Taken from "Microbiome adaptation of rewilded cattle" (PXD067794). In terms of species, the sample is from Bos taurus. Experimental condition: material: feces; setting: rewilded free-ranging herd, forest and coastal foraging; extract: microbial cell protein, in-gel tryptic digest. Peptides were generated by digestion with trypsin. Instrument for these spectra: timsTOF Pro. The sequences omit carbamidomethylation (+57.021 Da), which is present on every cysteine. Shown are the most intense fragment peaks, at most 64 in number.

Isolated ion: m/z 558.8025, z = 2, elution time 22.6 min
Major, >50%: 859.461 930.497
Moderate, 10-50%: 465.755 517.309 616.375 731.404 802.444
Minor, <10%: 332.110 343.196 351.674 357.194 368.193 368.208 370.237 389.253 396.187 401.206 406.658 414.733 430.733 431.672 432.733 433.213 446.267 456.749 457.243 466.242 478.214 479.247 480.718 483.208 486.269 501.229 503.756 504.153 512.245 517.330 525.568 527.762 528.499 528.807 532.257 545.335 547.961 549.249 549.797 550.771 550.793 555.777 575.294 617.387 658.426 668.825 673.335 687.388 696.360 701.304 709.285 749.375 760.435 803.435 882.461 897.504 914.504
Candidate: SVAGADVQTLR [0.99]
PTMs: none
Chemical formula: C46H81N15O17
Calculated mass: 1115.5935 Da
Mass error: -2.7 ppm
Share of listed intensity explained: 68%
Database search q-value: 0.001
Protein match: Sulfhydryl oxidase (QSOX1, F1MM32)
Location: 138-148
Taxon: Bos taurus
Observed mass: 1115.590 Da
Cleavage: one end was not made by the enzyme
Residues the ladder does not order: S1-V2, T9-R11
Identified fragments:
y3 +TLR 389.253
y4 +Q 517.309
y5 +V 616.375
y6 +D 731.404
y7 +A 802.444
y8 +G 859.461
y9 +A 930.497
y9²⁺ 465.755
b6 501.229
y9-H2O²⁺ 456.749
y9-NH3²⁺ 457.243
b5-H2O 368.193
p-H2O²⁺ 549.797
internal-QTL 343.196